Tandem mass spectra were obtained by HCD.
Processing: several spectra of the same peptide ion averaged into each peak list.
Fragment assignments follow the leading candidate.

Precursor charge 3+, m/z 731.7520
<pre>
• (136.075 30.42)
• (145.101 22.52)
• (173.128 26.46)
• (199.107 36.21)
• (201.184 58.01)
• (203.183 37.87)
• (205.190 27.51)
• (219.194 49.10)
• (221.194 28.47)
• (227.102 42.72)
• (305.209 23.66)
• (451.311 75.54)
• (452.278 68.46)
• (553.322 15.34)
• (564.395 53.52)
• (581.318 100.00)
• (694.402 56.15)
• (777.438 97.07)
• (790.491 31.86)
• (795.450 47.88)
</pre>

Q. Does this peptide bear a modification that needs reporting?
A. Yes, this peptide carries an iTRAQ 8-plex tag on the N-terminus and an iTRAQ 8-plex tag on K13.

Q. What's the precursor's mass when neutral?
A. Multiplying (m/z − 1.00728) by 3 gives a neutral mass of 2192.234 Da.

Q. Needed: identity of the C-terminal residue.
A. That is lysine (K).

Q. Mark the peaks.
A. internal PE-CO (199.107), internal PE (227.102), whole tag (305.209), y1+ (451.311), b1+ (452.278), a2+ (553.322), y2+ (564.395), b2+ (581.318), b3+ (694.402), b4-H2O+ (777.438), y4+ (790.491), b4+ (795.450)

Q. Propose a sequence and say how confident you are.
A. (itraq8)-FELTFFSLNPELK(itraq8)
Confidence: firm

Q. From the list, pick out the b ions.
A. b1, b2, b3 and b4.

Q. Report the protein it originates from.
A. Argininosuccinate synthase, chloroplastic (At4g24830, Q9SZX3), residues 222 to 234.